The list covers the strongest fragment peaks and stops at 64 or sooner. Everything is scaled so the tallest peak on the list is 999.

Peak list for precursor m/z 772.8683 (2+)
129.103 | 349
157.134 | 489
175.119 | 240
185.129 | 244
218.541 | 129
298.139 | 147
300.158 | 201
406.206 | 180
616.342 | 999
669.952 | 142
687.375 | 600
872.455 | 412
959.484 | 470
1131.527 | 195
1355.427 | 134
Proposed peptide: ALDNGDSGQAPLSSGR, probability 99%
Mods: none
Error: -0.4 ppm
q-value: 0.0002
Stretches of unproven order: A1-L2, G5-D6, G8-Q9, P11-L12, S13-G15
Peak assignments: y6 at 616.34; y7 at 687.38; a2 at 157.13; y10 at 959.48; y9 at 872.46; b2 at 185.13; y1 at 175.12; b3 at 300.16; y12 at 1131.53; y4 at 406.21

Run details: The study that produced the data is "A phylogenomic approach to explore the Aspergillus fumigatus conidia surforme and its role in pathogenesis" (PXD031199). Sample details: material: conidial surface peptides (trypsin shaving); medium: potato dextrose agar. Enzyme used for proteolysis: trypsin. MS used: Q Exactive HF.